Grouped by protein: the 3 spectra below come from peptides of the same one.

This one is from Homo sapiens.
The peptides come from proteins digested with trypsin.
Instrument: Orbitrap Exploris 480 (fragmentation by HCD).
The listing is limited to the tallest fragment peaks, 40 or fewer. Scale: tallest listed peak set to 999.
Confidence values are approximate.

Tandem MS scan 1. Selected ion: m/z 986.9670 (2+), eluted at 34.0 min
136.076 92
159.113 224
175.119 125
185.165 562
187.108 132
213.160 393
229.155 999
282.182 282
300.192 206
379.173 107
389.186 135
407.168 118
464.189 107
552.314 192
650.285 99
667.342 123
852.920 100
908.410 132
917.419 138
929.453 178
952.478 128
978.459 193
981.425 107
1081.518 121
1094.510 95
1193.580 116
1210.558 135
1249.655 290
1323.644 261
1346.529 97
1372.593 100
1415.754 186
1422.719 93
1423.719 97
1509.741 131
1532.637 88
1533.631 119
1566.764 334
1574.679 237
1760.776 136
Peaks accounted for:
  136.076 Imm-Y
  175.119 y1
  282.182 int(SVL-H2O)
  300.192 int(SVL)
  379.173 a4
  407.168 b4
  464.189 b5
  552.314 y4
  650.285 b7
  667.342 y5
  929.453 y17 2+
  952.478 y8
  978.459 precursor-NH3 2+
  1081.518 y9
  1210.558 y10
  1323.644 y11
  1422.719 y12
  1423.719 y12 13C
  1509.741 y13
  1566.764 y14
Possible peptides:
  DGPHGSVLEEGLDDYLTR (very high)

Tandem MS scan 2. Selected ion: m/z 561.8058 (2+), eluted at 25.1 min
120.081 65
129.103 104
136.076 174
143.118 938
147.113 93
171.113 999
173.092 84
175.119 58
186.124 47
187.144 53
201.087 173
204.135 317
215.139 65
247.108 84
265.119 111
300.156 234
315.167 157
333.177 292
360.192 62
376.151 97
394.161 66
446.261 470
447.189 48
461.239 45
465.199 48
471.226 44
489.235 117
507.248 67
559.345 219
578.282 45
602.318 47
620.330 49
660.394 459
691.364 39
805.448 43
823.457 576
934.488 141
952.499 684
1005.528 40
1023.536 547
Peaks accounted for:
  129.103 y1-H2O
  136.076 Imm-Y
  143.118 a2
  147.113 y1
  171.113 b2
  173.092 int(AE-CO)
  186.124 y2-H2O
  187.144 int(TI-CO)
  201.087 int(AE)
  204.135 y2
  215.139 int(TI)
  247.108 int(YT-H2O)
  265.119 int(YT)
  300.156 b3
  315.167 y3-H2O
  333.177 y3
  376.151 int(EYT-H2O)
  394.161 int(EYT)
  446.261 y4
  465.199 int(AEYT)
  507.248 int(EYTI)
  559.345 y5
  660.394 y6
  805.448 y7-H2O
  823.457 y7
  934.488 y8-H2O
  952.499 y8
  1005.528 y9-H2O
  1023.536 y9
Possible peptides:
  VAEYTILEGK (very high)

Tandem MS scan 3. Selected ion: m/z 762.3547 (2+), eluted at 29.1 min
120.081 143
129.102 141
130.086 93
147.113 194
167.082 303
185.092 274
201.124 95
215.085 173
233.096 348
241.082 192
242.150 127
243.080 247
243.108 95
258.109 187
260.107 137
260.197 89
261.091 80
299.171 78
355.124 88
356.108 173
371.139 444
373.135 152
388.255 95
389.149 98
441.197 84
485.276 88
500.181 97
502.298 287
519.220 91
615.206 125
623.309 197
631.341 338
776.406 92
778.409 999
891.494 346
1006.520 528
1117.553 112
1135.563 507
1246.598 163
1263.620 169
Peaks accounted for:
  120.081 Imm-F
  129.102 y1-H2O
  130.086 y1-NH3
  147.113 y1
  233.096 a2
  242.150 int(QL)
  243.080 b2-H2O
  243.108 int(NQ)
  258.109 int(QE)
  260.107 int(MQ)
  260.197 y2
  261.091 b2
  355.124 int(QED-H2O)
  371.139 b3-H2O
  373.135 int(QED)
  388.255 y3
  389.149 b3
  485.276 y4-NH3
  500.181 b4-H2O
  502.298 y4
  519.220 int(FENQ)
  615.206 b5-H2O
  623.309 y10-H2O 2+
  631.341 y5
  778.409 y6
  891.494 y7
  1006.520 y8
  1117.553 y9-H2O
  1135.563 y9
  1246.598 y10-NH3
  1263.620 y10
Possible peptides:
  EMQEDIFENQLK (very high)

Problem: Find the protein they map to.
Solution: Centrosomal protein of 120 kDa (CEP120, Q8N960).

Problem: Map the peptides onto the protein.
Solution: EMQEDIFENQLK (662-673), VAEYTILEGK (702-711), DGPHGSVLEEGLDDYLTR (930-947).

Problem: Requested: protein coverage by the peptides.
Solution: The coverage comes to 40 of 986 residues, or 4%.